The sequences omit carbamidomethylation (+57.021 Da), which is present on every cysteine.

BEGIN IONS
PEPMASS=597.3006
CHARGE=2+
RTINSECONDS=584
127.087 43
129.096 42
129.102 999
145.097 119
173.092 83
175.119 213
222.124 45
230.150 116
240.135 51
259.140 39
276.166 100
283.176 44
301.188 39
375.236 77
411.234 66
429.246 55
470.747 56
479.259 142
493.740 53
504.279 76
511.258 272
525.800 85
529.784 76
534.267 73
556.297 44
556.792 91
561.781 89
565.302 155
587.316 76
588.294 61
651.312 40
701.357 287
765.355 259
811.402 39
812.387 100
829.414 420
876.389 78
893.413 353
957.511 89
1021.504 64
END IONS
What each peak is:
175.119 → y1
276.166 → y2
375.236 → y3
504.279 → y4
651.312 → y5
765.355 → y6
893.413 → y7
1021.504 → y8
511.258 → y8 2+
561.781 → y9 2+
173.092 → b2
301.188 → b3
429.246 → b4
259.140 → y2-NH3
587.316 → y5-CH4SO
701.357 → y6-CH4SO
829.414 → y7-CH4SO
876.389 → y7-NH3
957.511 → y8-CH4SO
479.259 → y8-CH4SO 2+
529.784 → y9-CH4SO 2+
283.176 → b3-H2O
411.234 → b4-H2O
145.097 → a2
565.302 → prec-CH4SO 2+
588.294 → prec-H2O 2+
230.150 → TK internal
Peptide: ATKQNM(+15.99)EVTR
Certainty: secure, 99%
Other contenders: none found
Elemental formula: C47H84N16O18S | Theoretical neutral mass: 1192.5870 Da | Observed mass: 1192.587 Da | Termini: one end was not made by the enzyme

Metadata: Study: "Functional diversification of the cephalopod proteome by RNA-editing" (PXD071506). The study's record names Homo sapiens and Doryteuthis pealeii. The proteins underwent trypsin digestion. The instrument in this experiment was Orbitrap Exploris 480; ions were fragmented by HCD.